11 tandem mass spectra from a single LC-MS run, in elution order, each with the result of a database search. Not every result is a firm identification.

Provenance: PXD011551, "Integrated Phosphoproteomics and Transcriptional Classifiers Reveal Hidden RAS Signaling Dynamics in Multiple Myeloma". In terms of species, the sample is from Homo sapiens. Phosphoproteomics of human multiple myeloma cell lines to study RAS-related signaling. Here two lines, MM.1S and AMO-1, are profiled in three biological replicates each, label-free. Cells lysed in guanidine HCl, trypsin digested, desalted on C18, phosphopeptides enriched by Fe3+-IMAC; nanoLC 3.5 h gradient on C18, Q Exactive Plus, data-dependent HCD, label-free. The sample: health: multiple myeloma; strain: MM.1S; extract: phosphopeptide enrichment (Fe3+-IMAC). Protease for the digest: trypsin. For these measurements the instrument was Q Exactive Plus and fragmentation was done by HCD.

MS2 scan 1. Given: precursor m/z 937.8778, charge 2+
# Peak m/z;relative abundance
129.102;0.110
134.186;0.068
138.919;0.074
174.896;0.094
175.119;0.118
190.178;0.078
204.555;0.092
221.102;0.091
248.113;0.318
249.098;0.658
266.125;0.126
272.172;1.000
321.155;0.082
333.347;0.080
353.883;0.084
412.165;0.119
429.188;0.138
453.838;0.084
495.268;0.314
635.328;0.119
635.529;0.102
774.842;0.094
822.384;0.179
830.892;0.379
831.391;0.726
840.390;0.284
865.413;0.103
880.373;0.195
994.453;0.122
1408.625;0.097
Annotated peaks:
ion	m/z
y1	175.12
y2	272.17
b2	266.13
b3	429.19
y5-H3PO4	495.27
b2-H2O	248.11
b2-NH3	249.10
b3-NH3	412.17
Ranked matches:
#1 QHYQKETES[Phospho]APGS[Phospho]PR (tentative)
#2 QHYQKET[Phospho]ESAPGS[Phospho]PR (tentative)
Positional isomers that this scan does not fully resolve.
Taxon: Homo sapiens
Neutral mass: 1873.741 Da

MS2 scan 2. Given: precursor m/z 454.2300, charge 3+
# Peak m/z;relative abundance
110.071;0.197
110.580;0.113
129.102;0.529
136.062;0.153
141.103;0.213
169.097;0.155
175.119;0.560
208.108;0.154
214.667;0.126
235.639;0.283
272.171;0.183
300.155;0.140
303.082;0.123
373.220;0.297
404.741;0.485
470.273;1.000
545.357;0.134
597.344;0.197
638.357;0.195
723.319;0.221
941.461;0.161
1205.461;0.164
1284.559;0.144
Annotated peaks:
ion	m/z
y1	175.12
y3	373.22
y4	470.27
y4++	235.64
y6	638.36
b7	723.32
internal AP-CO	141.10
internal AP	169.10
Ranked matches:
#1 RGTLS[Phospho]GAPAPPTR (tentative)
#2 RGT[Phospho]LSGAPAPPTR (doubtful)
Positional isomers that this scan does not fully resolve.
Taxon: Homo sapiens
Neutral mass: 1359.668 Da

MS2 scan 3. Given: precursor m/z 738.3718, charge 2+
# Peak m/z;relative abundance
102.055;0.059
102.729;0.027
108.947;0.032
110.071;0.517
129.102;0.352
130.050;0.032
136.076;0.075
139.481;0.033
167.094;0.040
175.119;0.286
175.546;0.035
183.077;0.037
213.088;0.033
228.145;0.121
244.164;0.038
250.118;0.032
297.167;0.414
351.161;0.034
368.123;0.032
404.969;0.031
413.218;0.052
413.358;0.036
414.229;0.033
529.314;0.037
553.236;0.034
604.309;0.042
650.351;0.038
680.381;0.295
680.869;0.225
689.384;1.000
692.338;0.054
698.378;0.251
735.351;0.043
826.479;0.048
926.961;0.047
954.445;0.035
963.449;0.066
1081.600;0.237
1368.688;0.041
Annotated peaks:
ion	m/z
y1	175.12
y5	529.31
y8	826.48
y11	1081.60
b2	228.15
b3-H3PO4	297.17
parent-H3PO4++	689.38
Ranked matches:
#1 RAS[Phospho]PGTPLSPGSLR (fairly confident)
Mass error: -0.2 ppm
Taxon: Homo sapiens
Neutral mass: 1474.729 Da

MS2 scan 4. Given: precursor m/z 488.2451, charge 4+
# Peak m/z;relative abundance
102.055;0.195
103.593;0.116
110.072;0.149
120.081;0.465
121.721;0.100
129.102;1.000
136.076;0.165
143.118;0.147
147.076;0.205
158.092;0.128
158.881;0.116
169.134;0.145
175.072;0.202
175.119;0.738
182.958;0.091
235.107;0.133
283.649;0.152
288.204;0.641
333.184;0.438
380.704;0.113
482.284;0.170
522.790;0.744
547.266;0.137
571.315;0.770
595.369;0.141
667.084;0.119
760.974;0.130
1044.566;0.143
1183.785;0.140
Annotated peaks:
ion	m/z
y1	175.12
y4	482.28
y5	595.37
y10	1044.57
y10++	522.79
y11++	571.32
b2	175.07
y1-NH3	158.09
a2	147.08
internal PPSAGH	547.27
Imm-H	110.07
Ranked matches:
#1 SSGLST[Phospho]PVPPSAGHLAHVR (tentative)
#2 SSGLS[Phospho]TPVPPSAGHLAHVR (doubtful)
Positional isomers that this scan does not fully resolve.
Taxon: Homo sapiens
Neutral mass: 1948.951 Da

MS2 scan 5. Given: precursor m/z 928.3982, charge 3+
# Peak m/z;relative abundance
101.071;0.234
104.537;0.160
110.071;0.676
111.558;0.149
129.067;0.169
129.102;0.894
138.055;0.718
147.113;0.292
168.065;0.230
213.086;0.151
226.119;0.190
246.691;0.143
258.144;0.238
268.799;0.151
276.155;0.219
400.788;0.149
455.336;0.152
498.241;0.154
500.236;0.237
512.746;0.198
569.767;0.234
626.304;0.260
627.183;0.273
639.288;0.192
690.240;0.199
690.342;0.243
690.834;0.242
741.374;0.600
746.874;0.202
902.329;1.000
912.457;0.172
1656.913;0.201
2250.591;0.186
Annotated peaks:
ion	m/z
y1	147.11
y2	276.16
b2	129.07
b7	741.37
b13++	690.34
b14++	746.87
y1-H2O	129.10
y2-H2O	258.14
y8-H3PO4	902.33
a2	101.07
internal PD	213.09
internal PQ	226.12
internal PQHH	500.24
internal PPMAQN	639.29
Imm-H	110.07
Ranked matches:
#1 AGIPQHHPPMAQNLQYPDDS[Phospho]DDEK (fairly confident)
Mass error: +1.2 ppm
Taxon: Homo sapiens
Neutral mass: 2782.173 Da

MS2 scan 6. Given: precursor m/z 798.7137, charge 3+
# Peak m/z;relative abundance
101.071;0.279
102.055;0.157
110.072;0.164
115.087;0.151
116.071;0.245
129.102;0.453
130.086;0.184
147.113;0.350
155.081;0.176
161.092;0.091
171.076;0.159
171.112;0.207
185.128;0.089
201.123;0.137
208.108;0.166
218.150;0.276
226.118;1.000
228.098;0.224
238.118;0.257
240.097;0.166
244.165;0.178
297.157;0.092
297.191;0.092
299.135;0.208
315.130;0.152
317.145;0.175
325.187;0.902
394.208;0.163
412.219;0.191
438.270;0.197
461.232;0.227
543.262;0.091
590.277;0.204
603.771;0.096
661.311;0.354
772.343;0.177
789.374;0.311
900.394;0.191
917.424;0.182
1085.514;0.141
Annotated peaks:
ion	m/z
y1	147.11
y2	218.15
y4	461.23
y5	590.28
y6	661.31
y7	789.37
y8	917.42
y10	1085.51
y10++	543.26
b2	171.11
y1-H2O	129.10
y1-NH3	130.09
y2-NH3	201.12
y7-NH3	772.34
y8-NH3	900.39
b5-H2O	412.22
internal APQ	297.16
internal AEN	315.13
internal GSTA	317.15
internal PQV	325.19
internal PQVL	438.27
Imm-Q	101.07
Imm-E	102.06
Ranked matches:
#1 LGSTAPQVLSTSS[Phospho]PAQQAENEAK (tentative)
#2 LGSTAPQVLS[Phospho]TSSPAQQAENEAK (doubtful)
#3 LGSTAPQVLSTS[Phospho]SPAQQAENEAK (doubtful)
#4 LGS[Phospho]TAPQVLSTSSPAQQAENEAK (doubtful)
Positional isomers that this scan does not fully resolve.
Neutral mass: 2393.119 Da

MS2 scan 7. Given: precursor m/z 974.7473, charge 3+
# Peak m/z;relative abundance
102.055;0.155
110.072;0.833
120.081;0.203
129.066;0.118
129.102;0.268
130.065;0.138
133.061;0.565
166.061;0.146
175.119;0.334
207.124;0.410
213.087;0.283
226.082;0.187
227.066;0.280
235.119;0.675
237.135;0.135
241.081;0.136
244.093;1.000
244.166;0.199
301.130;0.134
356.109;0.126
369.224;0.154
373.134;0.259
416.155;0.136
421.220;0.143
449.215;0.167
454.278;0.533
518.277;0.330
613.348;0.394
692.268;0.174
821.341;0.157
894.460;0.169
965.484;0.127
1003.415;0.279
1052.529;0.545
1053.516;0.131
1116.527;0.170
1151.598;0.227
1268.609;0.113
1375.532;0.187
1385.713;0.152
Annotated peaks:
ion	m/z
y1	175.12
y3	421.22
y4	518.28
b2	244.09
b3	373.13
b7	821.34
b11	1375.53
y4-CH4SO	454.28
y10-H3PO4	1116.53
b2-H2O	226.08
b2-NH3	227.07
b3-NH3	356.11
internal HYD	416.16
internal PDVH	449.22
Imm-E	102.06
Imm-H	110.07
Imm-F	120.08
Ranked matches:
#1 DQEPDVHYDFEPHVSANAWS[Phospho]PVM[Oxidation]R (leaning)
#2 DQEPDVHYDFEPHVS[Phospho]ANAWSPVM[Oxidation]R (doubtful)
Positional isomers that this scan does not fully resolve.
Taxon: Homo sapiens
Neutral mass: 2921.220 Da

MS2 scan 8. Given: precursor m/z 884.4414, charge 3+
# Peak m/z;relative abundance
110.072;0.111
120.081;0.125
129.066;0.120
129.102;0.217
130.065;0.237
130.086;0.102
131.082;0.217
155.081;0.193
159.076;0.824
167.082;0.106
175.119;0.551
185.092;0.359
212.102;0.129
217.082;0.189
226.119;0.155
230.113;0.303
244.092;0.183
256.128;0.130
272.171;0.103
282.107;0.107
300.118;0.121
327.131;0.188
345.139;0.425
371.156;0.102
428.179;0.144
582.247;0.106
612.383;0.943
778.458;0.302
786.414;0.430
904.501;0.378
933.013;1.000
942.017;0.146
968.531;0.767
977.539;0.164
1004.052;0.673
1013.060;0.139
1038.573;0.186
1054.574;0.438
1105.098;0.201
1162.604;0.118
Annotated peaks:
ion	m/z
y1	175.12
y6	612.38
b2	159.08
b3	230.11
b4	345.14
y8-H3PO4	778.46
y10-H3PO4	1038.57
y16-H3PO4++	904.50
y17-H3PO4++	933.01
y18-H3PO4++	968.53
y19-H3PO4++	1004.05
y20-H3PO4++	1054.57
y21-H3PO4++	1105.10
y22-H3PO4++	1162.60
b3-H2O	212.10
b4-H2O	327.13
b5-H2O	428.18
a2	131.08
internal GA	129.07
internal GP	155.08
internal DT	217.08
internal AGP	226.12
internal GAD	244.09
Imm-F	120.08
Ranked matches:
#1 TGADTTAAGPLFQQRPYPS[Phospho]PGAVLR (confident)
Mass error: +4.5 ppm
Taxon: Homo sapiens
Neutral mass: 2650.302 Da

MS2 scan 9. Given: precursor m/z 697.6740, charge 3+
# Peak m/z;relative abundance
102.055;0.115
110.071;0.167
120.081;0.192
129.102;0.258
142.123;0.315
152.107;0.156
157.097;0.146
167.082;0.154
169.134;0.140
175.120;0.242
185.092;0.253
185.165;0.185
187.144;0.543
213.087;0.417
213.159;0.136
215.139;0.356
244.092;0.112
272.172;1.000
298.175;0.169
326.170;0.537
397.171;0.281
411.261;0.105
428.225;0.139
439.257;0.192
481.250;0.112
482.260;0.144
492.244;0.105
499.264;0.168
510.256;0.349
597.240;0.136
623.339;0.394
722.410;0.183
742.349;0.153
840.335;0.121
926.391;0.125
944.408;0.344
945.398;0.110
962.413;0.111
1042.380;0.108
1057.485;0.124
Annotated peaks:
ion	m/z
y1	175.12
y2	272.17
y5	597.24
y7	840.34
y9	1042.38
b2	215.14
y4-H3PO4	428.23
y5-H3PO4	499.26
y7-H3PO4	742.35
y9-H3PO4	944.41
y10-H3PO4	1057.49
a2	187.14
internal PDI	326.17
internal PSPD	397.17
internal PDII	439.26
internal PSPDI	510.26
internal PSPDII	623.34
Imm-E	102.06
Ranked matches:
#1 LTPSPDIIVLSDNEASS[Phospho]PR (fairly confident)
#2 LTPSPDIIVLSDNEAS[Phospho]SPR (doubtful)
Positional isomers that this scan does not fully resolve.
Mass error: +3.3 ppm
Taxon: Homo sapiens
Neutral mass: 2090.000 Da

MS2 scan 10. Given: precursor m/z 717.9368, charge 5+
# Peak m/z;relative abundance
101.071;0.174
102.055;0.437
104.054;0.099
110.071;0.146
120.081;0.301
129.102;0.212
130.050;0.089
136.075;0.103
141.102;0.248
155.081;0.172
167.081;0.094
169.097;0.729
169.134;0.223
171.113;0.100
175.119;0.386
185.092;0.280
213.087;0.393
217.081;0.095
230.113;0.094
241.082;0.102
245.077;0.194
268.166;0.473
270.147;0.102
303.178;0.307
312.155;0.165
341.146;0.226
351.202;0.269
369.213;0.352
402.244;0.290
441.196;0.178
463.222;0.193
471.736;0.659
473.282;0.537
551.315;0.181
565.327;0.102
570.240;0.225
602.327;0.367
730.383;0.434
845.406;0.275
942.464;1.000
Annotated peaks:
ion	m/z
y1	175.12
y2	303.18
y3	402.24
y4	473.28
y5	602.33
y6	730.38
y7	845.41
y8	942.46
y8++	471.74
b2	155.08
b6	551.32
y8-NH3++	463.22
internal PA-CO	141.10
internal PS-H2O	167.08
internal PA	169.10
internal AV	171.11
internal PS	185.09
internal PD	213.09
internal ES	217.08
internal DE	245.08
internal PAV	268.17
internal PVD	312.16
internal PDQ	341.15
internal PAVT	369.21
internal PVDE	441.20
internal PVDEE	570.24
Imm-Q	101.07
Imm-E	102.06
Imm-M	104.05
Ranked matches:
#1 GPSPLVTMT[Phospho]PAVPAVTPVDEESSDGEPDQEAVQR (tentative)
#2 GPS[Phospho]PLVTMTPAVPAVTPVDEESSDGEPDQEAVQR (doubtful)
#3 GPSPLVTMTPAVPAVT[Phospho]PVDEESSDGEPDQEAVQR (doubtful)
#4 GPSPLVT[Phospho]MTPAVPAVTPVDEESSDGEPDQEAVQR (doubtful)
Positional isomers that this scan does not fully resolve.
Neutral mass: 3584.648 Da

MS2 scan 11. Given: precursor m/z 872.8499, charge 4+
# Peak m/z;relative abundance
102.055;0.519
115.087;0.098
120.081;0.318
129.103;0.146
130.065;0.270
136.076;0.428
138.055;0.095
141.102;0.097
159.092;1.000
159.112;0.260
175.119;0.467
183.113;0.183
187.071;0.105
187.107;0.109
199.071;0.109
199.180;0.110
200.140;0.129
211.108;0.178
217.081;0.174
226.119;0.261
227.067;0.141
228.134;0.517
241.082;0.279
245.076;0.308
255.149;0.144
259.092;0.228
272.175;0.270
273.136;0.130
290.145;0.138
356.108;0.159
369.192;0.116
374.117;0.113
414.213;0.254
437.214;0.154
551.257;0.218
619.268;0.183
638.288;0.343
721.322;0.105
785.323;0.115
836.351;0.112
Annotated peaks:
ion	m/z
y1	175.12
y2	290.15
y3	437.21
y4	551.26
y5	638.29
y6	785.32
b2	228.13
b3	414.21
y6-CH4SO	721.32
y7-CH4SO	836.35
b2-NH3	211.11
a2	200.14
internal ED-CO	217.08
internal ED-H2O	227.07
internal ED	245.08
Imm-E	102.06
Imm-F	120.08
Imm-W	159.09
Ranked matches:
#1 LNWLS[Phospho]VDFNNWKDWEDDSDEDM[Oxidation]SNFDR (tentative)
#2 LNWLSVDFNNWKDWEDDS[Phospho]DEDM[Oxidation]SNFDR (doubtful)
Positional isomers that this scan does not fully resolve.
Taxon: Homo sapiens
Neutral mass: 3487.370 Da